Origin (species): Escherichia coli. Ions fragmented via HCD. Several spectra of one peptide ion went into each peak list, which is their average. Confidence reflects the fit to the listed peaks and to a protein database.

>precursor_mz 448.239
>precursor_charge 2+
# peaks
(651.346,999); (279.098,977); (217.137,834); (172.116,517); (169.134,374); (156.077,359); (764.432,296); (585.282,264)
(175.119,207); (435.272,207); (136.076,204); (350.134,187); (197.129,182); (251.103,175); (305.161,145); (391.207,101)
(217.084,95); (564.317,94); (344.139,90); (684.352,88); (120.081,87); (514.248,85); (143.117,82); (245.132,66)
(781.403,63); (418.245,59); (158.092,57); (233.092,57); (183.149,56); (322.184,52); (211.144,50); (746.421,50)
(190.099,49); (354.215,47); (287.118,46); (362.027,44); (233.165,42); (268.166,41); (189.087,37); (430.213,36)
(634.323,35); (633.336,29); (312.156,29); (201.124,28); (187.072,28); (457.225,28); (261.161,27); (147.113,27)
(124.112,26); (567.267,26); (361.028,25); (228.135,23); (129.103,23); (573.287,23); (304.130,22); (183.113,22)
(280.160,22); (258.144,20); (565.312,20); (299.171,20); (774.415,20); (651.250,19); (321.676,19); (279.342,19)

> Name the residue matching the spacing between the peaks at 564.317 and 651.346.
Spacing 87.029 -> serine (S), residue mass 87.032.

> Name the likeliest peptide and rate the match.
MLSELFR - 99%

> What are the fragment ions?
120.081 [imm(F)], 158.092 [y1-NH3], 175.119 [y1], 217.137 [a2], 245.132 [b2], 305.161 [y2-NH3], 322.184 [y2], 418.245 [y3-NH3], 435.272 [y3], 564.317 [y4], 565.312 [y4 M+1], 633.336 [y5-H2O], 634.323 [y5-NH3], 651.346 [y5], 746.421 [y6-H2O], 764.432 [y6]

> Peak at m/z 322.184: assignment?
The ion y2 gives the peak at m/z 322.184; it corresponds to the last 2 residues (FR), charge 1+.

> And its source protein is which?
NADH-quinone oxidoreductase subunit C/D (nuoC, P33599), residues 305 to 311.